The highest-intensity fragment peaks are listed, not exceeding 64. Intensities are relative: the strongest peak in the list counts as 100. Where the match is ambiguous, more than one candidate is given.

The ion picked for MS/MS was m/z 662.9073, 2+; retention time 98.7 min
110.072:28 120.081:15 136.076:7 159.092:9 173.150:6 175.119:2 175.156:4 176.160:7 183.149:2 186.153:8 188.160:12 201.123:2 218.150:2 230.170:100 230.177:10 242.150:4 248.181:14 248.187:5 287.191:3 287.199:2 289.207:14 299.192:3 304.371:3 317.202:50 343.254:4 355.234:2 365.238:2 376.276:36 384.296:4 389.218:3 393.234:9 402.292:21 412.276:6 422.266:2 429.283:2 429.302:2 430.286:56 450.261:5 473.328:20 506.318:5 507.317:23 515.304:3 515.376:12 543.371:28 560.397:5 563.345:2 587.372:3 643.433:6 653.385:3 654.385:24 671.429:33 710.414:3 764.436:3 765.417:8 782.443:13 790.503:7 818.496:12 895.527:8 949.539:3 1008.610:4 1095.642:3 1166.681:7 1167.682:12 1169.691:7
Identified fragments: 376.28 y1 +K(tmt), 507.32 y2 +M, 654.39 y3 +F, 782.44 y4 +Q, 895.53 y5 +I, 1008.61 y6 +L, 317.20 b1 +(tmt)-S, 430.29 b2 +L, 543.37 b3 +I, 671.43 b4 +Q, 818.50 b5 +F, 949.54 b6 +M, 764.44 y4-H2O, 765.42 y4-NH3, 412.28 b2-H2O, 289.21 a1, 402.29 a2, 515.38 a3, 643.43 a4, 790.50 a5, 242.15 int(IQ), 355.23 int(LIQ), 389.22 int(IQF), 120.08 imm(F), 230.17 tag ion
Candidates:
- (tmt)-SLIQFMK(tmt) [near certain]
PTMs: a TMT 6/10/11-plex tag on the N-terminus and a TMT 6/10/11-plex tag on K7
Elemental formula: C56[13C]8H107N11[15N]2O14S
Bonds covered: 6 of 6
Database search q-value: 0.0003
Source protein: Carboxypeptidase D (CPD, O75976)
Position in protein: 784-790
Taxon: Homo sapiens
Order not fixed by the main ion series: none

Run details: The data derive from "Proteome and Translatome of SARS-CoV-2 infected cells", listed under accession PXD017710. The sample comes from Homo sapiens. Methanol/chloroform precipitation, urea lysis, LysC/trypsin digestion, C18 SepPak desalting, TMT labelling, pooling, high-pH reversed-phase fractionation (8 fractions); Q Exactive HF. Experimental condition: run type: fraction series; material: cells; fraction: 8. Digestion enzyme: trypsin. MS2 spectra: HCD, acquired on Q Exactive HF.